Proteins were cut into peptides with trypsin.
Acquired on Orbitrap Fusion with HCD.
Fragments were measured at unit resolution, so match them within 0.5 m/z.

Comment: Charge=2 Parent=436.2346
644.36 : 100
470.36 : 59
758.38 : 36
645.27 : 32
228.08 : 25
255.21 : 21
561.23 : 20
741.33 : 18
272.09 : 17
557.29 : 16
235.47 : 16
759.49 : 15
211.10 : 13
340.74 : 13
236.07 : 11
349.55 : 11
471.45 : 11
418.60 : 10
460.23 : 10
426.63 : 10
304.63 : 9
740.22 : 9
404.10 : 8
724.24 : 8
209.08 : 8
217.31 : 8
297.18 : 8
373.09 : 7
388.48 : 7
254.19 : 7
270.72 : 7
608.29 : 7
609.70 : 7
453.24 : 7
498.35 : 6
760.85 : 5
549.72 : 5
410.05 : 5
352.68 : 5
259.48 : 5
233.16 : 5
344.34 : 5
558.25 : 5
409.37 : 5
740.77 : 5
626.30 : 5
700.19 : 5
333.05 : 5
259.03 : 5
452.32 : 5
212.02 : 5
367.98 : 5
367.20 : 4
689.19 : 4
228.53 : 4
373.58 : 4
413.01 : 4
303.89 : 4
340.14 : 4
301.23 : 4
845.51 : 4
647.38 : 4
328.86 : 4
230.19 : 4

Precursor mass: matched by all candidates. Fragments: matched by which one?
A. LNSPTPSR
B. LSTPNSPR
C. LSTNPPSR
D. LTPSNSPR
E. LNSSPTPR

Candidate E: LNSSPTPR. Ion matches (b and y): 6 for A, 2 for B, 2 for C, 3 for D and 8 for E.

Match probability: 99%
Ions assigned: 211.10 is b2-NH3 | 228.08 is b2 | 254.19 is y2-H2O | 255.21 is y2-NH3 | 272.09 is y2 | 297.18 is b3-H2O | 452.32 is y4-H2O | 453.24 is y4-NH3 | 470.36 is y4 | 471.45 is y4 13C | 557.29 is y5 | 558.25 is y5 13C | 626.30 is y6-H2O | 644.36 is y6 | 645.27 is y6 13C | 741.33 is y7-NH3 | 758.38 is y7 | 759.49 is y7 13C